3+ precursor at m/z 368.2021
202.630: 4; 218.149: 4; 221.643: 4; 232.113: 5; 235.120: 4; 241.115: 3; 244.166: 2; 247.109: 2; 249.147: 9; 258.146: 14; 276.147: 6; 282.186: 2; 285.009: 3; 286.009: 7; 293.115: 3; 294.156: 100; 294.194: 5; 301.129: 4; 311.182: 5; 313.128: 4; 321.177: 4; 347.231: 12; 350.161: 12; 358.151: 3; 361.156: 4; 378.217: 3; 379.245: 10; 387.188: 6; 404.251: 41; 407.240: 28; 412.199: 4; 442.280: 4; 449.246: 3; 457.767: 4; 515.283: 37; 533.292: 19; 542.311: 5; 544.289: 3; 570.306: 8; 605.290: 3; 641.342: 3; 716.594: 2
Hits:
- GHVIYEGK[+72.0211]K, probability 0.60
- GHVIYEGKK[+72.0211], probability 0.15
The site of the modification is ambiguous.
Observed mass: 1101.584 Da
Ions assigned (best match): 202.630 (y3++); 258.146 (y4-H2O++); 276.147 (b3-H2O); 293.115 (YE internal); 294.156 (b3); 347.231 (y2); 379.245 (a4); 387.188 (EGK[+72.0211] internal); 404.251 (y3); 407.240 (b4); 515.283 (y4-H2O); 533.292 (y4); 542.311 (a5); 570.306 (b5)

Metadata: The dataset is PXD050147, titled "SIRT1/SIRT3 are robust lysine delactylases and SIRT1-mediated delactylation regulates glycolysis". Sample origin: Homo sapiens. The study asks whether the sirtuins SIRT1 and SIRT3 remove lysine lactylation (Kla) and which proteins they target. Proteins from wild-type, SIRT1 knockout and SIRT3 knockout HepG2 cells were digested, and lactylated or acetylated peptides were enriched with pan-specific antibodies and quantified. Conditions of this sample: strain: HepG2; material: cells; health: hepatoblastoma; genotype: SIRT1 knockout; extract: lysine lactylation peptide enrichment (pan anti-Kla). Protease used: trypsin. MS/MS on Q Exactive HF, fragmentation by HCD.